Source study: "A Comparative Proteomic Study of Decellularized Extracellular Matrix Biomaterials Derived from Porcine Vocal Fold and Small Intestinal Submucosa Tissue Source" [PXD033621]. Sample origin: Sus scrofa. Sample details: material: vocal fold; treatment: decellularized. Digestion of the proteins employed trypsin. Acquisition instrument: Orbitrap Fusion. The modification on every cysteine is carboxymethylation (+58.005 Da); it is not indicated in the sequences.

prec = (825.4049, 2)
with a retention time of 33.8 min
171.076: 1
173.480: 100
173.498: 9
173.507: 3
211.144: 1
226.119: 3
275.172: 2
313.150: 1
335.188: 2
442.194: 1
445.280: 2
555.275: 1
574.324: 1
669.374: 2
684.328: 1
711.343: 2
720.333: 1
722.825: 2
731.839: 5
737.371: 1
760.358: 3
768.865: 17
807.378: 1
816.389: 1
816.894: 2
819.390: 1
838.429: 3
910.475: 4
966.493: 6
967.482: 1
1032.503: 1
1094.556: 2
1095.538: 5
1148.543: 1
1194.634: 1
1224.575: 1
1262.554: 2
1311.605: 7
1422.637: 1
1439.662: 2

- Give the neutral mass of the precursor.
  Subtract 1.00728 from the m/z and multiply the result by 2: 1648.795 Da.

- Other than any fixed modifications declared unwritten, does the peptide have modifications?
  The answer is no.

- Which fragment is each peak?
  y14++ (768.87), y12 (1311.61), y9 (966.49), y10 (1095.54), y14-NH3++ (760.36), y7 (838.43), y13 (1439.66), y2 (275.17), prec-NH3++ (816.89), b12 (1262.55), y4 (445.28), y13-H2O++ (711.34), y6 (737.37), prec-H2O++ (816.39), y13++ (720.33), y13-NH3 (1422.64), b5 (555.28), y11 (1224.58), b2 (211.14), y5 (574.32), int PQSE (442.19), int PQS (313.15), b6 (684.33)

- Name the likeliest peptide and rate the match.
  IPQSEEGATYEGIQK - secure